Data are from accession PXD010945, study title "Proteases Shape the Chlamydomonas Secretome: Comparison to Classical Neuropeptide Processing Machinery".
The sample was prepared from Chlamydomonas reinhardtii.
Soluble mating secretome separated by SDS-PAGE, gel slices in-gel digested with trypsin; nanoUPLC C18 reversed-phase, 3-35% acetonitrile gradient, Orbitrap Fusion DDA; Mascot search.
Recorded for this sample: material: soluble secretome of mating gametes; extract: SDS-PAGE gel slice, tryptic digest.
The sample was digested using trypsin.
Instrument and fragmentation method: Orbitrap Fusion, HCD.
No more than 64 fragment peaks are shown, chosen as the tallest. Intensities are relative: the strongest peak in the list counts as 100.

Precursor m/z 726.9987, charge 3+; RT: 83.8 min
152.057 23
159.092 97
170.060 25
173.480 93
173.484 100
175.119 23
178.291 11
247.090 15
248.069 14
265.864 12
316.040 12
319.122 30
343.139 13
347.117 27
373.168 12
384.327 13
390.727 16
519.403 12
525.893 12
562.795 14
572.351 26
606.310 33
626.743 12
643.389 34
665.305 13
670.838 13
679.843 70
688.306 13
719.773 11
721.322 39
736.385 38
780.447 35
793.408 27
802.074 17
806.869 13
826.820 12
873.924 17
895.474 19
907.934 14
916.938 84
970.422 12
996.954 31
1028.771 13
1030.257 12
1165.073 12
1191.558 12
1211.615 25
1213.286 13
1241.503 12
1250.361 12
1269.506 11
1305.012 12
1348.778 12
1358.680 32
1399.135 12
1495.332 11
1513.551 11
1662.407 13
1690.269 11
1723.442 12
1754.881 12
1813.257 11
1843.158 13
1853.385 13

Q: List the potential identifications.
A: WC(+57.02)SC(+57.02)NIFSTQDHAAAAIAR [0.99]

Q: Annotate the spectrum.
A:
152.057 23 unassigned
159.092 97 imm W
170.060 25 unassigned
173.480 93 unassigned
173.484 100 unassigned
175.119 23 y1
178.291 11 unassigned
247.090 15 unassigned
248.069 14 C(+57.02)S internal
265.864 12 unassigned
316.040 12 unassigned
319.122 30 a2
343.139 13 unassigned
347.117 27 b2
373.168 12 unassigned
384.327 13 unassigned
390.727 16 y8²⁺
519.403 12 unassigned
525.893 12 unassigned
562.795 14 y11²⁺
572.351 26 y6
606.310 33 y12²⁺
626.743 12 unassigned
643.389 34 y7
665.305 13 unassigned
670.838 13 y13-H2O²⁺
679.843 70 y13²⁺
688.306 13 unassigned
719.773 11 unassigned
721.322 39 prec-NH3³⁺
736.385 38 y14²⁺
780.447 35 y8
793.408 27 y15²⁺
802.074 17 unassigned
806.869 13 unassigned
826.820 12 unassigned
873.924 17 unassigned
895.474 19 y9
907.934 14 y17-H2O²⁺
916.938 84 y17²⁺
970.422 12 unassigned
996.954 31 y18²⁺
1028.771 13 unassigned
1030.257 12 unassigned
1165.073 12 unassigned
1191.558 12 unassigned
1211.615 25 y12
1213.286 13 unassigned
1241.503 12 unassigned
1250.361 12 unassigned
1269.506 11 unassigned
1305.012 12 unassigned
1348.778 12 unassigned
1358.680 32 y13
1399.135 12 unassigned
1495.332 11 unassigned
1513.551 11 unassigned
1662.407 13 unassigned
1690.269 11 unassigned
1723.442 12 unassigned
1754.881 12 unassigned
1813.257 11 unassigned
1843.158 13 unassigned
1853.385 13 unassigned

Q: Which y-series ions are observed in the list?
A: y1, y6, y7, y8, y9, y11, y12, y13, y14, y15, y17 and y18.

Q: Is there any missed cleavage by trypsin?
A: Count: 0.

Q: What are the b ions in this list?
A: b2.

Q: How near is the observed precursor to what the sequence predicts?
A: By calculation the m/z is 726.9984, which means an error of +0.4 ppm.